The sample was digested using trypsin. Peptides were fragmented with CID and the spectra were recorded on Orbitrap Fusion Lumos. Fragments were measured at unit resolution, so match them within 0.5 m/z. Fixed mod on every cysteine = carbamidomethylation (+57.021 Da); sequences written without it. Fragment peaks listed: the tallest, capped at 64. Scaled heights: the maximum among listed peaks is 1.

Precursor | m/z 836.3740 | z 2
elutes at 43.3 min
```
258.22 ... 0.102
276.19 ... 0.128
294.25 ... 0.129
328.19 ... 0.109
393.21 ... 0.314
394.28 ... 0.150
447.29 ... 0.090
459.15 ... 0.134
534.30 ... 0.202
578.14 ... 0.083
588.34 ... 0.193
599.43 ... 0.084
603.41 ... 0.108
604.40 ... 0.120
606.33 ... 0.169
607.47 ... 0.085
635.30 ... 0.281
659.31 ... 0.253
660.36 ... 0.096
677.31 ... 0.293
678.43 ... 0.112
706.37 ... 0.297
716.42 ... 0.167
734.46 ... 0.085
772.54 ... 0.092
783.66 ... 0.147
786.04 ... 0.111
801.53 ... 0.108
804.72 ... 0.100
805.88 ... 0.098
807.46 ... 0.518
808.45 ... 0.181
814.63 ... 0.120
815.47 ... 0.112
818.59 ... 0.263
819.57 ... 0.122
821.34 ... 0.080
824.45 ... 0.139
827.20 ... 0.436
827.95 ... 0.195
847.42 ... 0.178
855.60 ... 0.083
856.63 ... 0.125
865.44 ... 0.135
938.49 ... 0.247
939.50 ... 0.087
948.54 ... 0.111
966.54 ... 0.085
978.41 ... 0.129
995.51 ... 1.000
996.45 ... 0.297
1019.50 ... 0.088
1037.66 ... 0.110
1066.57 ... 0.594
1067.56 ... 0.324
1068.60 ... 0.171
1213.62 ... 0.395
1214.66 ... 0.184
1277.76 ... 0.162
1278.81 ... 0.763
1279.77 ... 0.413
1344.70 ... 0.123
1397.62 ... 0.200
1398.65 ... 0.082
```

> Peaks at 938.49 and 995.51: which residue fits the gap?
The distance between the peaks is 57.02, which fits the residue mass of glycine (G), 57.02.

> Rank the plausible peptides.
* TPEMFAGMTATSGDQK [99%]

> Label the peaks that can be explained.
258.22 [y2-NH3], 328.19 [b3], 447.29 [y4], 459.15 [b4], 534.30 [y5], 588.34 [b5-H2O], 606.33 [b5], 635.30 [y6], 659.31 [b6-H2O], 660.36 [b6-H2O M+1], 677.31 [b6], 678.43 [b6 M+1], 706.37 [y7], 716.42 [b7-H2O], 734.46 [b7], 786.04 [y15^2+], 807.46 [y8], 808.45 [y8 M+1], 827.20 [parent-H2O^2+], 847.42 [b8-H2O], 865.44 [b8], 938.49 [y9], 939.50 [y9 M+1], 948.54 [b9-H2O], 966.54 [b9], 995.51 [y10], 996.45 [y10 M+1], 1019.50 [b10-H2O], 1066.57 [y11], 1067.56 [y11 M+1], 1213.62 [y12], 1214.66 [y12 M+1], 1344.70 [y13], 1397.62 [b14], 1398.65 [b14 M+1]

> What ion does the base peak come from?
It is y10 at m/z 995.51: the last 10 residues (GMTATSGDQK), charge 1+.

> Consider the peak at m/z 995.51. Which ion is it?
The ion y10 accounts for m/z 995.51: the last 10 residues (GMTATSGDQK), charge 1+.

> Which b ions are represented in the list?
b3, b4, b5, b6, b7, b8, b9 and b14.

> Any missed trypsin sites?
Zero.